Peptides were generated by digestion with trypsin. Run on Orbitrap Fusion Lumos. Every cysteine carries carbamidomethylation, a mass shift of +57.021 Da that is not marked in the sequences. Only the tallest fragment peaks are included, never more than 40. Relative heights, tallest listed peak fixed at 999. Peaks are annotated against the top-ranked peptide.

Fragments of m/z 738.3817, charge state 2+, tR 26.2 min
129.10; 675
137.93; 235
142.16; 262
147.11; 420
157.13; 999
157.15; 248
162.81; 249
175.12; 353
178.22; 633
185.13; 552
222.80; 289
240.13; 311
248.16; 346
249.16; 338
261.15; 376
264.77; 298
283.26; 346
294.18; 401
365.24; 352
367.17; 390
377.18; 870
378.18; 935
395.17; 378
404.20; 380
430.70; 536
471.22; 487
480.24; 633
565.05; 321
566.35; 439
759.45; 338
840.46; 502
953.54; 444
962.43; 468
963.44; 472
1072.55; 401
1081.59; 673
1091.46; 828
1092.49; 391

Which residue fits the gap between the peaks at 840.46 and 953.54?
The gap is 113.08, which matches leucine or isoleucine (L/I), residue mass 113.08.

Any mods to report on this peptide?
No reportable modification.

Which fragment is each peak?
147.11 [y1 +K]; 840.46 [y7]; 953.54 [y8 +L]; 1081.59 [y10 +GA]; 395.17 [b4]; 430.70 [b9++]; 480.24 [b10++ +V]; 1072.55 [b11 +I]; 129.10 [y1-H2O]; 378.18 [b8-H2O++]; 471.22 [b10-H2O++]; 367.17 [a4]

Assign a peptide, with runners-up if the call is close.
{"GEAHGALHSVIQEK": "99%"}